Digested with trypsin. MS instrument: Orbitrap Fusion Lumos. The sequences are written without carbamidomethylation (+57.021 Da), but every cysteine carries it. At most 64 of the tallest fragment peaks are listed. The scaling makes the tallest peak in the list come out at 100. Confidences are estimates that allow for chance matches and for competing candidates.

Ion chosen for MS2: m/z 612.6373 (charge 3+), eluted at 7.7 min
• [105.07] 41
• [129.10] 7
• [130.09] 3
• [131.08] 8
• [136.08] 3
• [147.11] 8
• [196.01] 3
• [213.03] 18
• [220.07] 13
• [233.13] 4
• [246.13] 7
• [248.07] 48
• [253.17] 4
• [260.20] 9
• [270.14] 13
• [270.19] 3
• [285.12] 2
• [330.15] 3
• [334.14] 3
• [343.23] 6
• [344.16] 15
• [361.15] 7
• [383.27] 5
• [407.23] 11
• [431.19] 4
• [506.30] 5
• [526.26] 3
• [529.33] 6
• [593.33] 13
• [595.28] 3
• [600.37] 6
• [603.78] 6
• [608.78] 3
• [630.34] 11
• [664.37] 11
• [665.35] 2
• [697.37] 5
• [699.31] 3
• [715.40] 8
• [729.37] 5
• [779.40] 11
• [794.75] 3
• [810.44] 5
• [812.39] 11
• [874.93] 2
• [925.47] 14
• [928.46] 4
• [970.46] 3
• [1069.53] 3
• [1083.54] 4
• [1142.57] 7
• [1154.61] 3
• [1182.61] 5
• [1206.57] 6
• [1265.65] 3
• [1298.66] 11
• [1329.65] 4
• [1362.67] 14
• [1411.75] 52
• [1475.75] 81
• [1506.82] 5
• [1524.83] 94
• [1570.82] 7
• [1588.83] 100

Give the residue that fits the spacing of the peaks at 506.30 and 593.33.
The gap equals 87.03 and corresponds to serine (S), which has a residue mass of 87.03.

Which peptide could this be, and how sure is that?
SCILRPGGSEDASVM(+15.99)LK (confident)

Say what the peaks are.
y1 (147.11); y2 (260.20); y3 (407.23); y4 (506.30); y5 (593.33); y6 (664.37); y7 (779.40); y12 (1206.57); y12^2 (603.78); y13 (1362.67); y14 (1475.75); y15 (1588.83); y16^2 (874.93); b2 (248.07); b3 (361.15); b5 (630.34); b9 (928.46); y1-H2O (129.10); y1-NH3 (130.09); y3-CH4SO (343.23); y5-CH4SO (529.33); y6-CH4SO (600.37); y7-CH4SO (715.40); y12-CH4SO (1142.57); y13-CH4SO (1298.66); y14-CH4SO (1411.75); y14-H2O^2 (729.37); y15-CH4SO (1524.83); y15-H2O (1570.82); a2 (220.07); LR internal (270.19); SVM(+15.99) internal (334.14); ILR internal (383.27)